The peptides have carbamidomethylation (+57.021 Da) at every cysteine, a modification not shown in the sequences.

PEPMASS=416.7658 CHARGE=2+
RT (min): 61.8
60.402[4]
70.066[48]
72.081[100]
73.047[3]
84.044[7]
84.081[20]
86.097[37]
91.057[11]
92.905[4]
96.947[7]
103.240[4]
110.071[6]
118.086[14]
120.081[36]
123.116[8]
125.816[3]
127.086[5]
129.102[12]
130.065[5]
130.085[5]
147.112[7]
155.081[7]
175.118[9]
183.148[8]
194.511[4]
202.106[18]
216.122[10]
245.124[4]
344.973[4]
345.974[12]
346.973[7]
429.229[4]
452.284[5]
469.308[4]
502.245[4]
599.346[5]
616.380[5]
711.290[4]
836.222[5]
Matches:
1. KLINFVV (good)
Modifications: none
Precursor mass error: -5.7 ppm
Intensity explained: 49%
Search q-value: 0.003
Protein match: Leucine--tRNA ligase (leuS, A0A0K2GJ43)
Position in protein: 805-811
Organism: Nitrospira moscoviensis
Order not shown by the fragments: K1-N4
Annotated peaks: y(1) 118.086 | b(4) 469.308 | b(5) 616.380 | b(4)-NH3 452.284 | b(5)-NH3 599.346 | imm(V) 72.081 | imm(K-NH3) 84.081 | imm(L/I) 86.097 | imm(F) 120.081

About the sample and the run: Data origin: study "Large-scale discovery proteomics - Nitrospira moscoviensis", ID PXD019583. organism=Nitrospira moscoviensis. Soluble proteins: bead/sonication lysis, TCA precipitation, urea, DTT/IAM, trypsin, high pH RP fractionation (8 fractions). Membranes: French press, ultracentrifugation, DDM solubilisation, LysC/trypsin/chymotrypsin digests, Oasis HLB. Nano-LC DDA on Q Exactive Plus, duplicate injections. Sample details: run type: fraction series; strain: M-1; genome: NZ_CP011801.1; material: cells; medium: NOB mineral salts medium with nitrite; setting: membrane bioreactor, steady state; extract: soluble protein fraction, high pH reversed-phase fractionated; fraction: high pH fraction 6. The sample was digested using trypsin.